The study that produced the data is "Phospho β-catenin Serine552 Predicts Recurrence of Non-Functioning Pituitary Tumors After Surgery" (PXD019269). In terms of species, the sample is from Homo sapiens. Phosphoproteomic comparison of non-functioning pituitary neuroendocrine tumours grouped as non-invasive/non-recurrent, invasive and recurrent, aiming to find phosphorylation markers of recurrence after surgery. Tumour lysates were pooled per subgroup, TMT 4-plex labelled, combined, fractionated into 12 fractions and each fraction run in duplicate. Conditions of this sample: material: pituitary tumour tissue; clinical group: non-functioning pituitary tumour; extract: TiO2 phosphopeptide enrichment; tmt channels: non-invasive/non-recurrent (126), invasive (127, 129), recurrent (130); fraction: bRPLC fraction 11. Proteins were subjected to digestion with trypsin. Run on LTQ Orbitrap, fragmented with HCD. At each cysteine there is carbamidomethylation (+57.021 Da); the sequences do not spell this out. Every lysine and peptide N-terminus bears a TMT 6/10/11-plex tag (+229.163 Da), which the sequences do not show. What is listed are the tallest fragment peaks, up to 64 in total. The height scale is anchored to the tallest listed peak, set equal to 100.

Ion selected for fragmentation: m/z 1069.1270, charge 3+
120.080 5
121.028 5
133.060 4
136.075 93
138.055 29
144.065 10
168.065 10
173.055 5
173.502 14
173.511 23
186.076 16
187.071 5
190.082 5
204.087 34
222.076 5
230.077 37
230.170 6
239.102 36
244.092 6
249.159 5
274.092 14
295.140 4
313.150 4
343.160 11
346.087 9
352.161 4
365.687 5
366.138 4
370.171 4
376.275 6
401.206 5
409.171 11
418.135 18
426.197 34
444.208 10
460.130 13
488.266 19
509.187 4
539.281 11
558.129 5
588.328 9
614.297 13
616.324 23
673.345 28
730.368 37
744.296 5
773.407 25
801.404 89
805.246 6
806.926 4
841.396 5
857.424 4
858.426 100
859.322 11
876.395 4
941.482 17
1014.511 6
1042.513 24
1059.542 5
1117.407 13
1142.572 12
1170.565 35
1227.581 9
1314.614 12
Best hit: SGNQGGAGPSQGSGGGTGGSVYTEDNDDDLYG (90%)
Mods: only the fixed ones
Monoisotopic mass: 3204.3555 Da
Precursor error: +1.2 ppm
Intensity explained: 62%
Cleavages seen: 11 of 31
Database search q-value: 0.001
Termini: one end was not made by the enzyme
Stretches of unproven order: S1-N3, P9-S10, G14-L30, Y31-G32
Peaks accounted for:
imm. Y: 136.08
int(DN): 230.08
whole tag: 230.17
y2: 239.10
int(PSQ-18): 295.14
int(PSQ): 313.15
int(DDD): 346.09
int(GPSQ): 370.17
int(DNDD): 460.13
b3: 488.27
int(YTED): 509.19
a4: 588.33
b4: 616.32
b5: 673.35
b6: 730.37
a7: 773.41
b7: 801.40
b8-17: 841.40
b8: 858.43
a10: 1014.51
b10: 1042.51
a11: 1142.57
b11: 1170.57
b12: 1227.58
b13: 1314.61